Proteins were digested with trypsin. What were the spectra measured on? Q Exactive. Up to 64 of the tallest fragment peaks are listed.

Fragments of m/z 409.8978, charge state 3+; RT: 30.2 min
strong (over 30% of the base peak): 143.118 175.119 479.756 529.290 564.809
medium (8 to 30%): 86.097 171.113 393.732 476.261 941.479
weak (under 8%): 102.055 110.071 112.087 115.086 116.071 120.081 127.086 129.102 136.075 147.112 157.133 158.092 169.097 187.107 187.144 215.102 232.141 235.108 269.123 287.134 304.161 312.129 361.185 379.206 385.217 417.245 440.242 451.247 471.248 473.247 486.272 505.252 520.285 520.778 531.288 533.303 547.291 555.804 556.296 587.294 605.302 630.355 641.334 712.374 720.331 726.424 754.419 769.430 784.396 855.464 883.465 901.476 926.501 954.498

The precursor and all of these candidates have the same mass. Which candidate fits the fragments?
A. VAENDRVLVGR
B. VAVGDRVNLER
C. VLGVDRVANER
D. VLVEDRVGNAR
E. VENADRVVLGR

B fits best.

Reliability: 0.99
Explained peaks: y1 (175.119); y2 (304.161); y3 (417.245); y4 (531.288); y5 (630.355); y6(2+) (393.732); y7 (901.476); y7(2+) (451.247); y8(2+) (479.756); y9(2+) (529.290); y10(2+) (564.809); b2 (171.113); y1-NH3 (158.092); y2-NH3 (287.134); y6-NH3 (769.430); y6-NH3(2+) (385.217); y8-NH3 (941.479); y8-NH3(2+) (471.248); y9-H2O(2+) (520.285); y9-NH3(2+) (520.778); y10-H2O(2+) (555.804); y10-NH3(2+) (556.296); a2 (143.118); immonium L/I (86.097); immonium E (102.055); immonium R-NH3 (112.087)